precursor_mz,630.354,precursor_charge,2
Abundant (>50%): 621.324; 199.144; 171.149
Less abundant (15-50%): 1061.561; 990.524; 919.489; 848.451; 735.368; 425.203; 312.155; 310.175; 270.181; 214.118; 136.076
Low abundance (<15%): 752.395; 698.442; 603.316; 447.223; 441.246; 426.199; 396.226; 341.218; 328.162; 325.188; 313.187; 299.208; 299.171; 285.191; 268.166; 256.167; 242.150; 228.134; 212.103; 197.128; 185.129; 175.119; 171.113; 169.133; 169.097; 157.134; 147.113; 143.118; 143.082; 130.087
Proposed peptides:
- VVAAALNPVDYK, 50%
- VVAAAINPVDYK, 50%
Assignments for the leading candidate: 130.087 = y1-NH3 | 136.076 = Imm-Y | 143.082 = int. AA | 143.118 = int. VA-CO | 147.113 = y1 | 157.134 = int. AL-CO | 169.133 = int. PV-CO | 171.113 = int. VA | 171.149 = a2 | 185.129 = int. AL | 197.128 = int. PV | 199.144 = b2 | 212.103 = int. NP | 214.118 = int. AAA | 228.134 = int. LN | 242.150 = int. VAA | 256.167 = int. AAL | 270.181 = b3 | 299.171 = int. ALN | 310.175 = y2 | 312.155 = int. PVD | 313.187 = int. VAAA | 325.188 = int. LNP | 341.218 = b4 | 396.226 = int. ALNP | 425.203 = y3 | 426.199 = int. NPVD | 603.316 = y5-H2O | 621.324 = y5 | 735.368 = y6 | 848.451 = y7 | 919.489 = y8 | 990.524 = y9 | 1061.561 = y10

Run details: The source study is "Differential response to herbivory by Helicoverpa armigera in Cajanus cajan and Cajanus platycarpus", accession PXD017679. The analysed material came from Cajanus cajan. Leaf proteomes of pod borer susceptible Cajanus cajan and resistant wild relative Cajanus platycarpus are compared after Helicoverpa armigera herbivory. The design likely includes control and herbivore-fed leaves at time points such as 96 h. The sample: material: leaf. Digestion: trypsin. Acquisition instrument: Q Exactive HF.